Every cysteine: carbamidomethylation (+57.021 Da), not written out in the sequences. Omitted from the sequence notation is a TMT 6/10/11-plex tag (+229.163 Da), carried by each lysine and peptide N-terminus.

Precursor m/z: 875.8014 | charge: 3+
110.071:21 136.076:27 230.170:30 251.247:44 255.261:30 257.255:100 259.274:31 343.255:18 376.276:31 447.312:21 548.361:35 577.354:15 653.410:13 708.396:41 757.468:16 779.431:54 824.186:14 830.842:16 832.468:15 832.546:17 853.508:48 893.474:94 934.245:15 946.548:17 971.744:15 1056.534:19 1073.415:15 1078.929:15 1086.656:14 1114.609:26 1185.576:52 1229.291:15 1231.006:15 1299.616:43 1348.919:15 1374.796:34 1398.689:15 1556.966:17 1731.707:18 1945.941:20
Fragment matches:
893.474,b6
779.431,b5
1185.576,b8
853.508,y6
1299.616,b9
708.396,b4
548.361,y3
376.276,y1
230.170,cleaved tag
136.076,Imm-Y
1114.609,y8
110.071,Imm-H
447.312,y2
1056.534,b7
343.255,b1
1398.689,b10
577.354,b3
Putative peptide: LFSMANYENVINFPAHTAK (0.99)
Mods: only the fixed ones
Molecular formula: C115[13C]8H187N27[15N]2O32S
Calculated mass: 2624.3827 Da
Bonds covered: 14 of 18
Protein match: Actin-interacting protein 1 (MGAL_10B076930, A0A8B6HDB4)
Location: 510-528

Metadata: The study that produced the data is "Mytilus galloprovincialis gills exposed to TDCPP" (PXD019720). This one is from Mytilus galloprovincialis. The sample: run type: fraction series; material: gills; mixed conditions: control, solvent control (acetone) and TDCPP 10 µg/L at 7 and 28 days; extract: high pH reversed-phase peptide fraction; fraction: fraction 8. Digestion enzyme: trypsin. The peptides were measured on LTQ Orbitrap Elite.